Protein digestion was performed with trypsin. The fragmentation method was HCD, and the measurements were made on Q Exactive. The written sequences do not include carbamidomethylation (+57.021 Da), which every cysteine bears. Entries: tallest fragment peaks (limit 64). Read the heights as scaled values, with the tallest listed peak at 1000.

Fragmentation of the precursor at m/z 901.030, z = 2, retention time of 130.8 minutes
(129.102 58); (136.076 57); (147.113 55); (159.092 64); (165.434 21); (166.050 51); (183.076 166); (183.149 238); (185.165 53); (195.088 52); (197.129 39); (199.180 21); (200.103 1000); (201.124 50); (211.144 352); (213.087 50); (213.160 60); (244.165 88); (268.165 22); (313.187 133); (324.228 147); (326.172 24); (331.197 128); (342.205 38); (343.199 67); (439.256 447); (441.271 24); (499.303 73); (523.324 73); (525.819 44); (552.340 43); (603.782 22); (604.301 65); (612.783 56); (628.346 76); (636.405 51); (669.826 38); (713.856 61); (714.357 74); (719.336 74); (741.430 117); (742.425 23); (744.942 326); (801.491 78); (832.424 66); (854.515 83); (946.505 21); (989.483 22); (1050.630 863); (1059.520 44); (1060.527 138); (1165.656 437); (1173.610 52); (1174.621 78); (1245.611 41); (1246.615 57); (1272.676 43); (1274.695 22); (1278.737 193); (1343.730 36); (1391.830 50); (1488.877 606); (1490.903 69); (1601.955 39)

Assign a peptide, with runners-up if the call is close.
AQIPLIDPVLLERPGGL, 99%

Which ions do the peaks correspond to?
ion	m/z
b2-NH3	183.08
int. IP-CO	183.15
int. VL-CO	185.17
int. PV	197.13
b2	200.10
int. IP	211.14
int. DP	213.09
int. VL	213.16
b3	313.19
int. IPL	324.23
int. IDP	326.17
int. LID	342.21
y4	343.20
int. PLID	439.26
y5	499.30
b5	523.32
y10++	525.82
int. PVLLE	552.34
y6	628.35
b6	636.41
y7	741.43
y14++	744.94
y15++	801.49
y8	854.52
y10	1050.63
y11	1165.66
y12	1278.74
y13	1391.83
y14	1488.88
y15	1601.96